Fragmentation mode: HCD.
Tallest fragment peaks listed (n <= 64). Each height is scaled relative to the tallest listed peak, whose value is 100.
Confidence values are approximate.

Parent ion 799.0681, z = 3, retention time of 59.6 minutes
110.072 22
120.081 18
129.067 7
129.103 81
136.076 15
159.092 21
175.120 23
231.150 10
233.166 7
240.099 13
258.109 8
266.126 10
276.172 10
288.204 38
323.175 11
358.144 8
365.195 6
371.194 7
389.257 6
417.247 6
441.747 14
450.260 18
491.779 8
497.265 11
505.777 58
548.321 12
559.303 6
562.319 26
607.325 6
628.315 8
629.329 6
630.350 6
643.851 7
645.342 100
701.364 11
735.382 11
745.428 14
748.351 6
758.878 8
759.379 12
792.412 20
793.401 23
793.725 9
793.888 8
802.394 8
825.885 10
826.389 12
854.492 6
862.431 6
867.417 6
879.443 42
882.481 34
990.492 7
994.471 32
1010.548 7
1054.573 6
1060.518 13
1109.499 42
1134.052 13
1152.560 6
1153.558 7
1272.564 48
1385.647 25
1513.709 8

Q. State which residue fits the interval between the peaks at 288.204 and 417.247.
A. The distance between the peaks is 129.043, which fits the residue mass of glutamate (E), 129.043.

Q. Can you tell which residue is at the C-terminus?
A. The residue is arginine (R).

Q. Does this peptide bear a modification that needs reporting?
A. None to report.

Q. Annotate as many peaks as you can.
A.
imm. H 110.072
imm. F 120.081
imm. Y 136.076
y1 175.120
internal EQ-H2O 240.099
internal EQ 258.109
internal HQ 266.126
b2 276.172
y2 288.204
y5^2 323.175
internal PME 358.144
internal QVH 365.195
internal LEQ 371.194
b3 389.257
y3 417.247
b7^2 441.747
b8-NH3^2 497.265
b8^2 505.777
b9^2 562.319
y5-NH3 628.315
b5-NH3 629.329
b10^2 643.851
y5 645.342
b11^2 701.364
b6 745.428
y12-H2O^2 748.351
b12^2 758.878
b12^2+i 759.379
y6 792.412
b13-NH3^2 793.888
b13^2 802.394
y13^2 825.885
y13^2+i 826.389
a7 854.492
b14-NH3^2 867.417
y7 879.443
b7 882.481
y8 994.471
b8 1010.548
y17^2 1060.518
y9 1109.499
y18^2 1134.052
y10 1272.564
y11 1385.647
y12 1513.709

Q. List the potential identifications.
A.
1. KFLEQVHQLYDDSFPMEIR (prob. 99%)

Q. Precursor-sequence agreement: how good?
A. With a calculated m/z of 799.0632, the error comes to +6.1 ppm.

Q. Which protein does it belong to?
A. Signal transducer and activator of transcription 1-alpha/beta (STAT1, P42224), residues 13 to 31.